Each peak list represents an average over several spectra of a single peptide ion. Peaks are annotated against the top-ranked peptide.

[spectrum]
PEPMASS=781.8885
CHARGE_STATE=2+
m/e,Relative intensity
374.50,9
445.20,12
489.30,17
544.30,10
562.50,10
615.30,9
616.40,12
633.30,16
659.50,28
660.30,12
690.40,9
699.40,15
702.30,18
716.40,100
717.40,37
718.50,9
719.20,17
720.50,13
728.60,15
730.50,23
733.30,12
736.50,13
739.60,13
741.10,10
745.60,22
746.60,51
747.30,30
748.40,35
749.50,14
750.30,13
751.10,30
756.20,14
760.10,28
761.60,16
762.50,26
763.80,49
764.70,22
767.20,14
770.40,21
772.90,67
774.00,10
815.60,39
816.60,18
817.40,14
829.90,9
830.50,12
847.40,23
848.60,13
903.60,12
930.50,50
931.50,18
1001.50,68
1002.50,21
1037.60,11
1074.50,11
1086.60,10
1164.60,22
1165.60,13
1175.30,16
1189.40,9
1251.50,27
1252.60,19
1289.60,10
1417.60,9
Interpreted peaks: 489.30 = y4; 659.50 = y6 +GL; 716.40 = y7 +G; 815.60 = y8 +V; 930.50 = y9 +D; 1001.50 = y10 +A; 1164.60 = y11 +Y; 1251.50 = y12 +S; 633.30 = b6; 748.40 = b7 +D; 847.40 = b8 +V; 1074.50 = b11 +GGL; 1189.40 = b12 +D; 699.40 = y7-NH3; 544.30 = b5-H2O; 615.30 = b6-H2O; 772.90 = p-H2O++; 717.40 = y7 isotope; 749.50 = b7 isotope; 816.60 = y8 isotope; 848.60 = b8 isotope; 931.50 = y9 isotope; 1002.50 = y10 isotope; 1165.60 = y11 isotope; 1252.60 = y12 isotope
Candidate sequences:
#1 PDVSYADVGGLDVQK, 0.99
Calculated mass: 1561.7624 Da | Share of listed intensity explained: 52% | Bonds covered: 9 of 14 | Species: Schizosaccharomyces pombe | Residues whose order the peaks leave open: P1-V3, G10-L11, V13-K15

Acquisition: Derived from Schizosaccharomyces pombe. MS/MS fragmentation: CID. The fragment scans are low resolution (about ±0.5 m/z).